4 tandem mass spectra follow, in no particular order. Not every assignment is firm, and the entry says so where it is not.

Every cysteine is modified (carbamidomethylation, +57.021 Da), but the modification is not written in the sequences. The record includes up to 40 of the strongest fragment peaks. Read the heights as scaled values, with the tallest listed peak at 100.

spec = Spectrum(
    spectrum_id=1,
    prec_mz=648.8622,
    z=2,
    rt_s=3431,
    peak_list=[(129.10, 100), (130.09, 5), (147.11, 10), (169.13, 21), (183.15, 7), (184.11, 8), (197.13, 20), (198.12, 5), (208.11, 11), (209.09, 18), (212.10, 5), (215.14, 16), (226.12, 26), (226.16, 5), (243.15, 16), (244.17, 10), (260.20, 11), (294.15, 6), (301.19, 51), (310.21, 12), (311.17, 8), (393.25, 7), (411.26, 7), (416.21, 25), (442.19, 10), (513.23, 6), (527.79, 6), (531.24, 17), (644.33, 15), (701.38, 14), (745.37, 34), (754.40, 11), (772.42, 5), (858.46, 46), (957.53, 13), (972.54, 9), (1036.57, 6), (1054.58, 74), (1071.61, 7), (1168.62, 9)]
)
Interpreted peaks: {"147.11": "y1 +K", "244.17": "y2 +P", "301.19": "y3 +G", "416.21": "y4 +D", "531.24": "y5 +D", "644.33": "y6 +I", "745.37": "y7 +T", "858.46": "y8 +L", "957.53": "y9 +V", "1054.58": "y10 +P", "527.79": "y10++", "1168.62": "y11 +N", "243.15": "b2 +KN", "129.10": "y1-H2O", "130.09": "y1-NH3", "226.16": "y2-H2O", "513.23": "y5-H2O", "1036.57": "y10-H2O", "226.12": "b2-NH3", "169.13": "int. PV-CO", "184.11": "int. NP-CO", "197.13": "int. PV", "212.10": "int. NP", "215.14": "int. LT", "310.21": "int. PVL", "311.17": "int. NPV", "411.26": "int. PVLT"}
Plausible peptides:
#1 KNPVLTIDDGPK [99%]
Theoretical neutral mass: 1295.7085 Da | Precursor neutral mass: 1295.710 Da

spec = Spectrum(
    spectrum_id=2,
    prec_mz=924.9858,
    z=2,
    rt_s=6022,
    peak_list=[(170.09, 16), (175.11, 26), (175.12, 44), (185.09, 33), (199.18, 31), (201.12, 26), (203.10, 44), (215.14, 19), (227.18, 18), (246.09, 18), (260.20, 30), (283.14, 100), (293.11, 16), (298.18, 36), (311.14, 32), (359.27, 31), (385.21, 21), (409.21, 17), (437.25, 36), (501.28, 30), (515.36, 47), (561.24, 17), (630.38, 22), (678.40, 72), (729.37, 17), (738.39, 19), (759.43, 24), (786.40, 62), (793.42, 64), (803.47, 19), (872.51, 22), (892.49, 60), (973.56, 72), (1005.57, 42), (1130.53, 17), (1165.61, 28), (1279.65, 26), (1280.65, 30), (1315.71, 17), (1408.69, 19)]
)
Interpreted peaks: {"260.20": "y2 +IK", "359.27": "y3 +V", "515.36": "y5 +GV", "630.38": "y6 +D", "759.43": "y7 +E", "872.51": "y8 +L", "973.56": "y9 +T", "1315.71": "y12 +DNI", "203.10": "b2 +TT", "185.09": "b2-H2O", "298.18": "b3-H2O", "385.21": "b4-H2O", "175.11": "a2"}
Plausible peptides:
#1 TTISMDNITLEDGVVIK [99%]
Theoretical neutral mass: 1847.9550 Da | Precursor neutral mass: 1847.957 Da
Further peaks fit a co-eluting peptide: FYEENCLVDQIYVR, 2+, precursor 924.43. Ions: y1 175.12, b2 311.14, y3 437.25, y5 678.40, y6 793.42, y7 892.49, y8 1005.57, y9 1165.61, y10 1279.65, y11 1408.69

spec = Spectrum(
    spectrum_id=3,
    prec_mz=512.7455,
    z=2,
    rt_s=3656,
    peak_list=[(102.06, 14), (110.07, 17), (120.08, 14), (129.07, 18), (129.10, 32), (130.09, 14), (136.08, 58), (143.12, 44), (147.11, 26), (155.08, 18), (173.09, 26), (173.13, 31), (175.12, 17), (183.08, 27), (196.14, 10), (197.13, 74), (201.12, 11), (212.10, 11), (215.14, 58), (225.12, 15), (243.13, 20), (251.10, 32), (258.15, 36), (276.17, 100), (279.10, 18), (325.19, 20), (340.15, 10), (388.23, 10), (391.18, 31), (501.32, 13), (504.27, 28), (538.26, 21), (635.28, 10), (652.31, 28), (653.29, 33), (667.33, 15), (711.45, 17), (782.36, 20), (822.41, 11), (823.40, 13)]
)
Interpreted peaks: {"147.11": "y1 +K", "391.18": "y3 +DE", "504.27": "y4 +L", "667.33": "y5 +Y", "782.36": "y6 +D", "243.13": "b2 +EI", "129.10": "y1-H2O", "130.09": "y1-NH3", "258.15": "y2-H2O", "225.12": "b2-H2O", "340.15": "b3-H2O", "102.06": "a1", "215.14": "a2", "136.08": "immonium Y"}
Plausible peptides:
#1 EIDYLDEK [50%]
#2 EIDYIDEK [50%]
I/L variants: identical fragment masses.
Precursor neutral mass: 1023.476 Da

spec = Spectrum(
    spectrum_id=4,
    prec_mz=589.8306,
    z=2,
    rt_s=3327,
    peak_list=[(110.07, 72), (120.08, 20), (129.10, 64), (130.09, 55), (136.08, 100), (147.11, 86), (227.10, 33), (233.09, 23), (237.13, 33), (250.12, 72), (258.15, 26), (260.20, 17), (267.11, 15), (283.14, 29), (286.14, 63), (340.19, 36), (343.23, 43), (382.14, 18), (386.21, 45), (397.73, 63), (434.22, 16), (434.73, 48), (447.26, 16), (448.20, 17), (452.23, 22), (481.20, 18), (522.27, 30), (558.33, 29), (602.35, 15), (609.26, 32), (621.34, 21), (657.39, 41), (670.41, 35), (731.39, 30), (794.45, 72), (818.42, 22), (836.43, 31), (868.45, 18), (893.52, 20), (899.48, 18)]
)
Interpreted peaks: {"147.11": "y1 +K", "343.23": "y3 +PV", "558.33": "y5 +NT", "657.39": "y6 +V", "794.45": "y7 +H", "397.73": "y7++", "893.52": "y8 +V", "447.26": "y8++", "286.14": "b3 +DGL", "522.27": "b5 +VH", "621.34": "b6 +V", "836.43": "b8 +NT", "129.10": "y1-H2O", "130.09": "y1-NH3", "818.42": "b8-H2O", "258.15": "a3", "237.13": "int. VH", "452.23": "int. HVNT", "110.07": "immonium H"}
Plausible peptides:
#1 DGLVHVNTPVK [99%]
Theoretical neutral mass: 1177.6455 Da | Precursor neutral mass: 1177.647 Da

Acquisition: Organism(s): Fusobacterium nucleatum subsp. nucleatum ATCC 23726. Digested with trypsin. The fragmentation method was HCD, and the measurements were made on Orbitrap Fusion.